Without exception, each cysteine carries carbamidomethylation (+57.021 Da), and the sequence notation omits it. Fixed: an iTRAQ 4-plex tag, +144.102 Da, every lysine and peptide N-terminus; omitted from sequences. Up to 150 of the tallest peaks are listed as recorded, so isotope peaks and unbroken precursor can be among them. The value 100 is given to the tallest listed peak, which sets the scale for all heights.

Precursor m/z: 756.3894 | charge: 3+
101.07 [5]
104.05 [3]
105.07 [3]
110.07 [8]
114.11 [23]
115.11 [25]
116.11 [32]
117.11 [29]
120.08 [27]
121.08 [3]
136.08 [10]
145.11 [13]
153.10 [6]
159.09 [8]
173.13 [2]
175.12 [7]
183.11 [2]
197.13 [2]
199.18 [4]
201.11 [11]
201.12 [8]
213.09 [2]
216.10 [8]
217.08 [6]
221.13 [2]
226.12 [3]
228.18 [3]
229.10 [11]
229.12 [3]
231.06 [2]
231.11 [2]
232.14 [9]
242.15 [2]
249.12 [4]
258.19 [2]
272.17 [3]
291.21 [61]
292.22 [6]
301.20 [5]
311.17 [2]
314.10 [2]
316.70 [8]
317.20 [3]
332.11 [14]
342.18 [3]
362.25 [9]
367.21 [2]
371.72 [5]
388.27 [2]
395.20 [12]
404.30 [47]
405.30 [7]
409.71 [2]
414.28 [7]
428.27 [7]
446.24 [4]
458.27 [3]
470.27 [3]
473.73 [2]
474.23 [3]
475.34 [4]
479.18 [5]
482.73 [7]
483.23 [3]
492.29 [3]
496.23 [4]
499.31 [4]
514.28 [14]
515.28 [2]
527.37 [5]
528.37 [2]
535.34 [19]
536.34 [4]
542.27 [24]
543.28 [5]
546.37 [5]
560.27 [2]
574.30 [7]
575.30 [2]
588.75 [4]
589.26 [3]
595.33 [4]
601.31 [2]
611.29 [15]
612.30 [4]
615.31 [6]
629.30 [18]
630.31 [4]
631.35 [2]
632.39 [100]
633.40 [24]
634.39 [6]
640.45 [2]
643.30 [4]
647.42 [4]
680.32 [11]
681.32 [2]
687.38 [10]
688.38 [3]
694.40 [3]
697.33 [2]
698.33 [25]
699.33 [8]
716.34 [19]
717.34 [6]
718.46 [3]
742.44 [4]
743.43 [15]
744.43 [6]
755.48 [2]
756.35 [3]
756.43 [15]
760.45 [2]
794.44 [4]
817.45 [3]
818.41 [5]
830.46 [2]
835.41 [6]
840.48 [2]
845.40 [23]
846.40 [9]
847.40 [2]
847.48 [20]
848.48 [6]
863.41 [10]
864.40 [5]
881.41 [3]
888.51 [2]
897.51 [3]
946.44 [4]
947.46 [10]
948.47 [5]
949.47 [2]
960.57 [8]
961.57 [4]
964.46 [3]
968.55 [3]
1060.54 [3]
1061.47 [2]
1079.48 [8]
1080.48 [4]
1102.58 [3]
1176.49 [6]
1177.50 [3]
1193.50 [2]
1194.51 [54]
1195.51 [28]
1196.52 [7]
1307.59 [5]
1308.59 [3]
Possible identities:
#1 SYFSSFTDDIISQPMLK: 99%
Elemental formula: C98[13C]6H159N21[15N]2O31S; Precursor mass error: +1.3 ppm; Share of listed intensity explained: 77%; Residues the ladder does not order: none
What each peak is:
| m/z | ion |
|---|---|
| 101.07 | immonium Q |
| 104.05 | immonium M |
| 114.11 | reporter |
| 115.11 | reporter |
| 116.11 | reporter |
| 117.11 | reporter |
| 120.08 | immonium F |
| 121.08 | immonium F iso1 |
| 136.08 | immonium Y |
| 145.11 | intact tag |
| 173.13 | int IS-CO |
| 183.11 | int IS-H2O |
| 201.11 | int PM-CO |
| 201.12 | int IS |
| 216.10 | int SQ |
| 217.08 | int TD |
| 221.13 | int FT-CO |
| 226.12 | int QP |
| 229.10 | int PM |
| 229.12 | int DI |
| 231.06 | int DD |
| 231.11 | int FT-H2O |
| 232.14 | b1 |
| 249.12 | int FT |
| 291.21 | y1 |
| 292.22 | y1 iso1 |
| 314.10 | int TDD-H2O |
| 316.70 | y4++ |
| 317.20 | y4++ iso1 |
| 332.11 | int TDD |
| 342.18 | int PML |
| 367.21 | a2 |
| 395.20 | b2 |
| 404.30 | y2 |
| 405.30 | y2 iso1 |
| 479.18 | int FTDD |
| 514.28 | a3 |
| 515.28 | a3 iso1 |
| 535.34 | y3 |
| 536.34 | y3 iso1 |
| 542.27 | b3 |
| 543.28 | b3 iso1 |
| 601.31 | a4 |
| 611.29 | b4-H2O |
| 612.30 | b4-H2O iso1 |
| 629.30 | b4 |
| 630.31 | b4 iso1 |
| 632.39 | y4 |
| 633.40 | y4 iso1 |
| 634.39 | y4 iso2 |
| 698.33 | b5-H2O |
| 699.33 | b5-H2O iso1 |
| 716.34 | b5 |
| 717.34 | b5 iso1 |
| 743.43 | y5-NH3 |
| 744.43 | y5-NH3 iso1 |
| 760.45 | y5 |
| 830.46 | y6-NH3 |
| 835.41 | a6 |
| 845.40 | b6-H2O |
| 846.40 | b6-H2O iso1 |
| 847.40 | b6-H2O iso2 |
| 847.48 | y6 |
| 848.48 | y6 iso1 |
| 863.41 | b6 |
| 864.40 | b6 iso1 |
| 946.44 | b7-H2O |
| 960.57 | y7 |
| 961.57 | y7 iso1 |
| 964.46 | b7 |
| 1061.47 | b8-H2O |
| 1079.48 | b8 |
| 1080.48 | b8 iso1 |
| 1176.49 | b9-H2O |
| 1177.50 | b9-H2O iso1 |
| 1194.51 | b9 |
| 1195.51 | b9 iso1 |
| 1196.52 | b9 iso2 |
| 1307.59 | b10 |
| 1308.59 | b10 iso1 |

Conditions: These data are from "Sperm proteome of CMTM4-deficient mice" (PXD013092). Sample organism: Mus musculus. The sample: material: sperm; itraq mix: Cmtm4 knockout and wild type. enzyme=trypsin. The instrument used was Q Exactive.